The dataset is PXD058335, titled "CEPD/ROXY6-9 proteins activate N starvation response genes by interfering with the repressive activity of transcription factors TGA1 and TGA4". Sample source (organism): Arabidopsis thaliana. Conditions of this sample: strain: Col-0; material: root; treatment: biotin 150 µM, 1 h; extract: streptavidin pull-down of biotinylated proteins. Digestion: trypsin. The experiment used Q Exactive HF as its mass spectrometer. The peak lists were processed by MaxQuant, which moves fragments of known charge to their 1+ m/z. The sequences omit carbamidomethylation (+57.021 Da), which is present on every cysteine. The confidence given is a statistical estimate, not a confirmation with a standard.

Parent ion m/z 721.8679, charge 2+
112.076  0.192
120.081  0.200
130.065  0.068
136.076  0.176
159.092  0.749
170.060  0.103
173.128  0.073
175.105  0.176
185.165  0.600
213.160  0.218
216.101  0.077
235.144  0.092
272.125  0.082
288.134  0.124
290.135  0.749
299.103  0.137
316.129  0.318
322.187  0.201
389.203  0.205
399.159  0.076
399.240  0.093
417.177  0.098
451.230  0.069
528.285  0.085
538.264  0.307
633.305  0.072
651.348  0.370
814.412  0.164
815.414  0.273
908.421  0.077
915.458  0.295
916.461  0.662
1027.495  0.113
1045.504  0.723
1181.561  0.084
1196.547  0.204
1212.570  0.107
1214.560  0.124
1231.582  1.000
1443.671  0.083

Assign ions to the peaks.
322.187  y(2) +FR
451.230  y(3) +E
538.264  y(4) +S
651.348  y(5) +L
814.412  y(6) +Y
915.458  y(7) +T
213.160  b(2) +LV
399.240  b(3) +W
528.285  b(4) +E
1212.570  y(9)-H2O
185.165  a(2)
417.177  internal WET
120.081  Imm-F
136.076  Imm-Y
159.092  Imm-W

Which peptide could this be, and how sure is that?
LVWETYLSEFR
P(correct): 0.99
Could also be: none

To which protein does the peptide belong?
F5O11.10 (Q9LNA8), residues 756 to 766; number of other genes with the same peptide: 8.

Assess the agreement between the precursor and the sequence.
The m/z calculates to 721.8694, so the error is -2.0 ppm.

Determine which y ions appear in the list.
y2, y3, y4, y5, y6 and y7.